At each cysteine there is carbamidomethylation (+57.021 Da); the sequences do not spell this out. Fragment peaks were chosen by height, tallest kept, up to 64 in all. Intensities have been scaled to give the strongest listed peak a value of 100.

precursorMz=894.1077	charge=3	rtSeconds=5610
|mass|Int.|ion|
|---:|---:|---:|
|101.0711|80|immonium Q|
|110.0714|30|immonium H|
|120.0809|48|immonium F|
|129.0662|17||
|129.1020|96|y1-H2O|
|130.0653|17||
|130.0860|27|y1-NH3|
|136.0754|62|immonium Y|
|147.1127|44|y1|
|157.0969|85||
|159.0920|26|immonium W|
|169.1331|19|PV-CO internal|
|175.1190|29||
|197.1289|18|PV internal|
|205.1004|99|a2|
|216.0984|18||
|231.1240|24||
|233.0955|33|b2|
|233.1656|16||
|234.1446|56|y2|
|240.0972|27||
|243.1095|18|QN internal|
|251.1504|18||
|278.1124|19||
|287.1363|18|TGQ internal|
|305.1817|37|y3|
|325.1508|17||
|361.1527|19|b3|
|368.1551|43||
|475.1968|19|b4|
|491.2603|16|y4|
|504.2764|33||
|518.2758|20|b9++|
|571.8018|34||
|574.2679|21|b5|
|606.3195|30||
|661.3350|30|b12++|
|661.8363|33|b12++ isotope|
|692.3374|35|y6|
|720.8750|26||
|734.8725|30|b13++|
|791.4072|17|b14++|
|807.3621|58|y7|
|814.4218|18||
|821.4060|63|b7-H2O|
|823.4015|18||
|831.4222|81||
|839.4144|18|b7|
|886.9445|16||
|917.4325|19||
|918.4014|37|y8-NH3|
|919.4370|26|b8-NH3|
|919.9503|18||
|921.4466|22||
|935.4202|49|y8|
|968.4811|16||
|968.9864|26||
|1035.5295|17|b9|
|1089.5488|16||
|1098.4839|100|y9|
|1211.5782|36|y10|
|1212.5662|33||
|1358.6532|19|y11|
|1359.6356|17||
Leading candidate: TMQNVKHPVTGQFLYQDSNWASK at M+1
Probability: 90%
PTMs: none
Elemental formula: C119H179N33O36S
Monoisotopic mass: 2678.2911 Da
Cleavages seen: 16 of 22
Source protein: Transferrin receptor protein 1 (TFRC, P02786)
Location: 509-531
Protein's organism: Homo sapiens
Stretches of unproven order: T1-M2, K6-H7, P8-V9, T10-Q12, S18-N19

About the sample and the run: Species of origin: Homo sapiens. Experimental condition: strain: primary erythroid progenitor (CFU-E) cells; material: whole cell lysate; clinical group: healthy donor; treatment: unstimulated, growth factor deprived; method: label-free LC-MS/MS, Q Exactive. Enzymatic digestion was performed using trypsin. Ions fragmented via HCD.